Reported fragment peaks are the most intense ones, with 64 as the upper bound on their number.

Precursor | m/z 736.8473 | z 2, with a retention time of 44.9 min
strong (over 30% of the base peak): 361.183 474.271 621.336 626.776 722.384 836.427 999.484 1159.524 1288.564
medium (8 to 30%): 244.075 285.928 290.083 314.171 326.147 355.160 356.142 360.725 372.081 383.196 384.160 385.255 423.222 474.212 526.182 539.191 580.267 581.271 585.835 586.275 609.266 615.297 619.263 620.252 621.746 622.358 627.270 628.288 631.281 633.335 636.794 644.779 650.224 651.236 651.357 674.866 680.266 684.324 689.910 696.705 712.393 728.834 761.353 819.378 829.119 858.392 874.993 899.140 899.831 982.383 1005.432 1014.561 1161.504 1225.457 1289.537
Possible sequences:
- ALEC[Carbamidomethyl]YNTFIGER, 0.99
Elemental formula: C64H97N17O21S; Theoretical neutral mass: 1471.6766 Da; Intensity explained: 43%; From protein: DNA-dependent protein kinase catalytic subunit (PRKDC, P78527); Location: 1263-1274; Protein's organism: Homo sapiens; Peptide ends: one end was not made by the enzyme; Order not shown by the fragments: A1-L2, G10-R12
Peak identities: {"y3": 361.183, "y4": 474.271, "y5": 621.336, "y6": 722.384, "y7": 836.427, "y8": 999.484, "y9": 1159.524, "y9 2+": 580.267, "y10": 1288.564, "y10 2+": 644.779, "b3": 314.171, "b5-H2O": 619.263, "EC[Carbamidomethyl] internal": 290.083, "C[Carbamidomethyl]YNT internal": 539.191}

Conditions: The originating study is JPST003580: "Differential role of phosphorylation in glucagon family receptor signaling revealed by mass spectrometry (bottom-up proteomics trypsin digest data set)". The sample was obtained from Homo sapiens. The enzyme used for digestion was trypsin.